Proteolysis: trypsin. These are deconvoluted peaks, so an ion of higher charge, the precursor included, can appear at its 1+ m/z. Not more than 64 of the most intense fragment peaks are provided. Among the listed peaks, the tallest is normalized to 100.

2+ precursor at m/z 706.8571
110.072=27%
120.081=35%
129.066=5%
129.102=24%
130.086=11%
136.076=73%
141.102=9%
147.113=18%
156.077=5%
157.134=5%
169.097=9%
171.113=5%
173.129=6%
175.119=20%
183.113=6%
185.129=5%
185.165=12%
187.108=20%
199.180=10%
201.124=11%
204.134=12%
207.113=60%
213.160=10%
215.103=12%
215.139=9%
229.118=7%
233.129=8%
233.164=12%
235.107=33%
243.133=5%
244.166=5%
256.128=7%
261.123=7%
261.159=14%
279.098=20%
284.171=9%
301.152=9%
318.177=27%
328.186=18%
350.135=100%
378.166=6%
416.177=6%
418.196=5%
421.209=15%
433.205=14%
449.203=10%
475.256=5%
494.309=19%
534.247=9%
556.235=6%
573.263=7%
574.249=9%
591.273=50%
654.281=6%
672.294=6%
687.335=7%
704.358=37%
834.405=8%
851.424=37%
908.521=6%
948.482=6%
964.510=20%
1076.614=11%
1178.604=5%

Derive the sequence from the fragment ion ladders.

Neutral mass 1411.700 Da (precursor m/z 706.8571, 2+).

y series, read from the C-terminus, starting from water plus a proton (19.018):
y1 147.113: +128.095 = K
y2 204.134: +57.021 = G
y3 318.177: +114.043 = N
y4 433.205: +115.028 = D
y5 534.247: +101.042 = T
y6 591.273: +57.026 = G
y7 704.358: +113.085 = L/I
y8 851.424: +147.066 = F
y9 964.510: +113.086 = L/I
y11 1178.604: +214.094 = a gap that could be D + V
Delta (MH+ - last y): 234.10 = a gap that could be A + Y, or F + S, or H + P

b ladder from the N-terminus, baseline proton = 1.007:
b2 235.107: +234.100 = a gap that could be A + Y, or F + S, or H + P
b3 350.135: +115.028 = D
b4 449.203: +99.068 = V

Result: {234.100}DVLFLGTDNGK, incomplete where a mass is shown. Each L may be isoleucine.

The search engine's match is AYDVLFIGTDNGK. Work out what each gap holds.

234.100 = AY (calculated 234.100)
Total: 1411.698 Da calculated, 1411.700 Da from the precursor.

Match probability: 99%
Identified fragments: [(120.08, "F immonium"), (129.10, "y1-H2O"), (130.09, "y1-NH3"), (136.08, "Y immonium"), (147.11, "y1"), (171.11, "internal-IG"), (185.17, "internal-VL-CO"), (187.11, "y2-NH3"), (204.13, "y2"), (207.11, "a2"), (213.16, "internal-VL"), (215.10, "internal-DV"), (233.16, "internal-LF-CO"), (235.11, "b2"), (261.16, "internal-LF"), (279.10, "internal-YD"), (301.15, "y3-NH3"), (318.18, "y3"), (328.19, "internal-DVL"), (350.14, "b3"), (378.17, "internal-YDV"), (416.18, "y4-NH3"), (421.21, "a4"), (433.21, "y4"), (449.20, "b4"), (475.26, "internal-DVLF"), (534.25, "y5"), (573.26, "y6-H2O"), (574.25, "y6-NH3"), (591.27, "y6"), (687.34, "y7-NH3"), (704.36, "y7"), (834.41, "y8-NH3"), (851.42, "y8"), (964.51, "y9"), (1178.60, "y11")]